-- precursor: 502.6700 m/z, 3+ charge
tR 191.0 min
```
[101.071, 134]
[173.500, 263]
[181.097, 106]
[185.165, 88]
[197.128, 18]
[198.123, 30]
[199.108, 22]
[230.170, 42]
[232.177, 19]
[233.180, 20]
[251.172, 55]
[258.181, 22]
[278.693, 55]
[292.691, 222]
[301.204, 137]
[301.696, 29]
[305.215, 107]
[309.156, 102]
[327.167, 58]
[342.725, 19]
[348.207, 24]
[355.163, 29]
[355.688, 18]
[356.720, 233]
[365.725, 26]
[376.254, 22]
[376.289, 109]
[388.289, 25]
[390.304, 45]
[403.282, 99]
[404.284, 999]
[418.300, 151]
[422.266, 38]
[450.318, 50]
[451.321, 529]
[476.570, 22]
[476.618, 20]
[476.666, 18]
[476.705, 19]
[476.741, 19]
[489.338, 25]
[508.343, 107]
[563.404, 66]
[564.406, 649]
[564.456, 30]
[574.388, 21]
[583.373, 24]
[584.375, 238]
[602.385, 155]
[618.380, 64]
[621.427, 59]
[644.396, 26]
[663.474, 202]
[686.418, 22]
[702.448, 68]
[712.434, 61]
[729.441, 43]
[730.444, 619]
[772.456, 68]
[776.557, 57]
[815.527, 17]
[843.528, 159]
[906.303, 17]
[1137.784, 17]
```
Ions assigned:
451.32  y1 +K(tmtpro)
564.41  y2 +L
663.47  y3 +V
776.56  y4 +L
730.44  b5
843.53  b6 +L
712.43  b5-H2O
702.45  a5
305.22  tag ion
Leading candidate: (tmtpro)-GSLAPLVLK(tmtpro) (0.95)
Mass error: +2.9 ppm; Backbone bonds with an ion: 4 of 8; Observed mass: 1504.988 Da; Order not shown by the fragments: G1-P5

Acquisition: The origin of the sample is Mus musculus. The study tests whether the microbial metabolite imidazole propionate (ImP) drives atherosclerosis through the imidazoline-1 receptor in myeloid cells. Mouse bone marrow-derived macrophages and embryonic fibroblasts were treated in vitro with or without ImP (10 µM), with or without the receptor antagonist AGN192403, for 3 h, then analysed by proteomics and phosphoproteomics. Proteins were cut into peptides with trypsin. MS instrument: Orbitrap Fusion | fragmentation: HCD.